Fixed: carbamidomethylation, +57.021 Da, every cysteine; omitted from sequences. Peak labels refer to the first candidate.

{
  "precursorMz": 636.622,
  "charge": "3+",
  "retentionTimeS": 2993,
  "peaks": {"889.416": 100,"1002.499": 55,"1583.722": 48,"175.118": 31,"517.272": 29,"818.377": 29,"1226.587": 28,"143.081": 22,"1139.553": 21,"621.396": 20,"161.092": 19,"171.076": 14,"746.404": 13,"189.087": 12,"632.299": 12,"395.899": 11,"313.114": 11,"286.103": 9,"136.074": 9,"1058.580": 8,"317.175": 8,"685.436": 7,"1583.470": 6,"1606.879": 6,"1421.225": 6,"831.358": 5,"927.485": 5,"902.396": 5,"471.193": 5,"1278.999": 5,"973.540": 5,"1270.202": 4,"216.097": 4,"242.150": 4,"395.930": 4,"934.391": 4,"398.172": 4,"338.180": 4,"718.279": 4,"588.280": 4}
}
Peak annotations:
imm Y 136.074
a2 161.092
b2-18 171.076
y1 175.118
b2 189.087
int. SQ 216.097
b3-18 286.103
int. SHL 338.180
y4 517.272
y5 632.299
y6 818.377
y7 889.416
y15-17^2 902.396
y8 1002.499
y9 1139.553
y10 1226.587
Leading candidate: STDSQYSHLAWDNLDR (firm)
Mods: none | Elemental formula: C81H118N24O30 | Calculated mass: 1906.8446 Da | Share of listed intensity explained: 64% | Bonds covered: 9 of 15 | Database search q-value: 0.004 | Termini: one end was not made by the enzyme | Residues the ladder does not order: S1-T2, D3-Y6, N13-D15

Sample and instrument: The sample was taken from Schistosoma mansoni. The sample: material: esophageal fragment of adult worm; time: adult, 45 days after mouse infection. Protein cleavage by trypsin. The measurements were made on Q Exactive HF.